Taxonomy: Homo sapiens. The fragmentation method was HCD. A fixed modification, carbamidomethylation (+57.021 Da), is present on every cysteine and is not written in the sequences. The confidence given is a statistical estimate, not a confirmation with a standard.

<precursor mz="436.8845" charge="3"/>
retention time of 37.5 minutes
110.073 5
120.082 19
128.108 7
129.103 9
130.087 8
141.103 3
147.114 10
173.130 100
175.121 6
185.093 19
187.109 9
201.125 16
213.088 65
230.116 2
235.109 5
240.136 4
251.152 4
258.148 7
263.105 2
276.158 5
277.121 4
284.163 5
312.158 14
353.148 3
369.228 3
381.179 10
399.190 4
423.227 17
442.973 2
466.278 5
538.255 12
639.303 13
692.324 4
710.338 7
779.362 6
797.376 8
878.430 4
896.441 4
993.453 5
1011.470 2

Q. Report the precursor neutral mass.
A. The neutral mass is 1307.632 Da, from (m/z − 1.00728) × 3.

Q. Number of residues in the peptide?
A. Residues: 12.

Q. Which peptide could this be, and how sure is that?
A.
  SLPDVSATDFEK (near certain)

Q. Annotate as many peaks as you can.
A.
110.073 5 ?
120.082 19 F immonium
128.108 7 ?
129.103 9 y1-H2O
130.087 8 y1-NH3
141.103 3 ?
147.114 10 y1
173.130 100 a2
175.121 6 ?
185.093 19 int. PD-CO
187.109 9 int. VS
201.125 16 b2
213.088 65 int. PD
230.116 2 ?
235.109 5 int. DF-CO
240.136 4 ?
251.152 4 ?
258.148 7 y2-H2O
263.105 2 int. DF
276.158 5 y2
277.121 4 int. FE
284.163 5 ?
312.158 14 int. PDV
353.148 3 ?
369.228 3 ?
381.179 10 ?
399.190 4 y7 2+
423.227 17 y3
442.973 2 ?
466.278 5 ?
538.255 12 y4
639.303 13 y5
692.324 4 y6-H2O
710.338 7 y6
779.362 6 y7-H2O
797.376 8 y7
878.430 4 y8-H2O
896.441 4 y8
993.453 5 y9-H2O
1011.470 2 y9

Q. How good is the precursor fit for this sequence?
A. We calculate m/z 436.8821, so the error is +5.5 ppm.

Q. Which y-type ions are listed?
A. y1, y2, y3, y4, y5, y6, y7, y8 and y9.